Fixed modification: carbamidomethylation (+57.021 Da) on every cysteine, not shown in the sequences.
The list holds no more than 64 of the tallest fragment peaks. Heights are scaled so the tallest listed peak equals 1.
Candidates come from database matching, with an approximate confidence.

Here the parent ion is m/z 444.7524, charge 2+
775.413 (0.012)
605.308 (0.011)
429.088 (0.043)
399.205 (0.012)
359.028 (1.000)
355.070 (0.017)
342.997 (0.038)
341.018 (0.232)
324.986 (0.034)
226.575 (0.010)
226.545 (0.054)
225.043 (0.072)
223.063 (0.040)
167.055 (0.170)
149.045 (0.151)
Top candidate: LGLALNCK (confidence 0.90)
Mods: only the fixed ones; Molecular formula: C38H69N11O11S; Calculated mass: 887.4899 Da; Precursor error: +0.4 ppm; Bonds covered: 2 of 7; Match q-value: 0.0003; From protein: Aspartyl/glutamyl-tRNA(Asn/Gln) amidotransferase subunit B (gatB, A0A1M7SV58); Location: 65-72; Protein's organism: Fervidobacterium gondwanense; Order not fixed by the main ion series: G2-L3, A4-K8
Annotation: y5 = 605.308, y7 = 775.413

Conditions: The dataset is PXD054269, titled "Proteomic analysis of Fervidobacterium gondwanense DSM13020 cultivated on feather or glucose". The sample originates from Fervidobacterium gondwanense DSM 13020. Recorded for this sample: strain: DSM 13020; genome: CP126501. The proteins had been digested by trypsin. MS/MS acquired on Orbitrap Exploris 480.